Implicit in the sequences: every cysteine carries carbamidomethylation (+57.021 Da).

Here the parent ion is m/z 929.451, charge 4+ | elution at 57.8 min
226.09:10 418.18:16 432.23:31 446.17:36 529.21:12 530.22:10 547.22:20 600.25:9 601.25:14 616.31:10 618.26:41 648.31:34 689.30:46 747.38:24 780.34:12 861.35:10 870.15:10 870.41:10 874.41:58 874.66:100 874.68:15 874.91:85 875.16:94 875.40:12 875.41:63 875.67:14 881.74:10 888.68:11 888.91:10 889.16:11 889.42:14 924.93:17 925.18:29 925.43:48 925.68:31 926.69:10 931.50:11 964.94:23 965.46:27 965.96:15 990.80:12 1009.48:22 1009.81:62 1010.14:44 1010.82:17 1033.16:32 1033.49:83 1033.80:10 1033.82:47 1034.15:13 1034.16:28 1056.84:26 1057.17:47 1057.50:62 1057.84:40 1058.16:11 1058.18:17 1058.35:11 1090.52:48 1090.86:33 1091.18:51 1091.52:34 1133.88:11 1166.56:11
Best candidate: YGPQTAAGDLVFGVCHIYASFNDTFVHVTDISGR (confidence 90%)
Modifications: only the fixed ones
Chemical formula: C167H244N44O51S
Matched intensity: 31%
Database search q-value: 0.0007
Order not fixed by the main ion series: Y1-Q4, T5-A6, G8-D9, L10-V11, F12-I17, Y18-D23, T24-H27, T29-D30, I31-R34
Fragment ions:
  432.23 y(4)
  648.31 y(6) +TD
  747.38 y(7) +V
  616.31 y(11)^2
  964.94 y(17)^2
  881.74 y(23)^3
  1009.81 y(27)^3
  1033.49 y(28)^3 +A
  1090.86 y(30)^3 +TA
  446.17 b(4)
  618.26 b(6) +TA
  689.30 b(7) +A
  861.35 b(9) +GD
  600.25 b(6)-H2O
  601.25 b(6)-NH3
  418.18 a(4)
  529.21 b(5)-H2O or y(5)-H2O
  547.22 y(5) or b(5)
  1056.84 y(29)^3 or b(29)^3
  925.18 prec-H2O^4

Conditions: Sampled organism(s): Euglena gracilis. Enzyme used for proteolysis: trypsin. MS2 resolution: low (0.5 m/z tolerance).